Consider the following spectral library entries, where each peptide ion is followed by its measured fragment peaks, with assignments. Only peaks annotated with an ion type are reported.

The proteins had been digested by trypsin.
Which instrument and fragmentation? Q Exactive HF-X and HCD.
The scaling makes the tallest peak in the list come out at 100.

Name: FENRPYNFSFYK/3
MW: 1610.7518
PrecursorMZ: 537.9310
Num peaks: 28
102.057 3 immonium E
120.082 100 immonium F
129.104 15 y1-H2O
130.088 7 y1-NH3
136.077 21 immonium Y
147.115 13 y1
249.126 18 a2
271.155 2 int. NR
274.137 2 b4++
277.122 5 b2
292.171 2 y2-H2O
310.180 12 y2
400.201 2 int. ENR
457.249 4 y3
544.285 5 y4
547.272 2 b4
659.826 3 y10-NH3++
668.336 21 y10++
691.354 4 y5
723.856 4 y11-H2O++
724.350 5 y11-NH3++
732.858 18 y11++
805.403 3 y6
807.394 2 b6
921.433 4 b7
1065.515 2 y8
1127.537 1 a9
1155.537 4 b9
Estimated probability: 99%

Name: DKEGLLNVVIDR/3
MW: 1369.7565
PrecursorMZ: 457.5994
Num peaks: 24
175.121 46 y1
186.126 10 int. NV-CO
201.126 15 int. ID-CO
214.121 6 int. NV
226.121 8 b2-H2O
228.138 8 int. LN
229.120 4 int. ID
244.132 6 b2
273.122 9 y2-NH3
290.149 15 y2
300.160 6 int. EGL
386.211 5 y3-NH3
403.235 100 y3
502.305 92 y4
515.285 5 a5
525.272 5 b5-H2O
543.284 28 b5
601.374 22 y5
638.363 5 b6-H2O
656.370 13 b6
715.415 14 y6
753.389 7 b7-NH3
770.413 24 b7
869.481 7 b8
Estimated probability: 98%

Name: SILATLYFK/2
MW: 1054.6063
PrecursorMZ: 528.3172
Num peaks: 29
120.083 2 immonium F
129.104 4 y1-H2O
130.088 2 y1-NH3
136.077 3 immonium Y
147.115 4 y1
157.135 4 int. LA-CO
173.095 1 int. AT
173.131 100 a2
185.131 4 int. LA
187.147 1 int. TL-CO
201.126 30 b2
215.141 2 int. TL
268.169 6 int. LAT-H2O
276.173 1 y2-H2O
277.157 2 y2-NH3
286.179 5 int. LAT
294.185 10 y2
314.211 5 b3
378.207 3 int. TLY
399.265 2 int. ILAT
419.252 2 y7-H2O++
449.245 3 int. ATLY
457.250 11 y3
570.336 4 y4
671.384 13 y5
724.411 2 y6-H2O
742.422 20 y6
837.498 2 y7-H2O
855.508 35 y7
Estimated probability: 99%

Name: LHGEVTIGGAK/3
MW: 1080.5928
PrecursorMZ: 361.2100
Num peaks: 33
102.057 2 immonium E
110.073 14 immonium H
129.104 33 y1-H2O
130.088 15 y1-NH3
147.115 30 y1
171.115 2 int. IG
186.090 3 int. GGA
187.146 11 int. TI-CO
195.090 3 int. HG
200.142 4 y2-H2O
201.127 3 y2-NH3
215.142 2 int. TI
218.153 14 y2
223.144 3 y5++
223.160 3 a2
228.137 4 int. IGG
251.153 29 b2
275.175 12 y3
308.176 7 b3
319.174 4 b6++
324.134 5 int. HGE
332.197 100 y4
409.226 4 a4
419.211 2 b4-H2O
423.205 5 int. HGEV
437.220 22 b4
445.282 31 y5
508.295 6 a5
518.279 3 b5-H2O
536.290 21 b5
546.332 8 y6
619.327 24 b6-H2O
637.339 13 b6
Estimated probability: 99%

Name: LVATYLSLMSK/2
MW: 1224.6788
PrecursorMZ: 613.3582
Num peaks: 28
129.104 9 y1-H2O
130.088 2 y1-NH3
136.077 7 immonium Y
143.120 10 int. VA-CO
145.099 2 int. AT-CO
147.115 6 y1
171.115 6 int. VA
173.094 6 int. AT
173.131 14 int. LS-CO
185.167 100 a2
201.126 10 int. LS
213.162 47 b2
234.148 7 y2
254.153 2 int. VAT-H2O
272.163 9 int. VAT
284.200 8 b3
318.149 4 int. ATY-H2O
336.159 2 int. ATY
365.189 9 y3
478.275 6 y4
498.271 4 y9-H2O++
565.309 16 y5
678.394 15 y6
841.458 15 y7
942.508 17 y8
995.536 8 y9-H2O
1013.545 55 y9
1112.616 5 y10
Estimated probability: 90%

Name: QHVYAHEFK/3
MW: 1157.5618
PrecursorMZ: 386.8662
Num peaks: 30
102.056 14 immonium E
110.073 100 immonium H
120.082 24 immonium F
129.104 97 y1-H2O
130.088 32 y1-NH3
136.077 54 immonium Y
147.114 33 y1
248.118 30 b2-H2O
249.101 79 b2-NH3
267.111 24 int. HE
280.649 39 y4++
294.185 25 y2
347.186 20 b3-H2O
348.170 21 b3-NH3
359.681 21 b6-H2O++
360.175 24 b6-NH3++
380.862 49 precursor-H2O+++
381.193 99 precursor-NH3+++
397.701 21 y6++
405.219 22 y3-H2O
423.228 18 y3
424.199 23 b7-H2O++
447.235 9 y7++
506.743 9 b8++
510.253 19 b4-H2O
511.242 19 b4-NH3
560.293 24 y4
581.291 19 b5-H2O
631.326 23 y5
794.393 15 y6
Estimated probability: 99%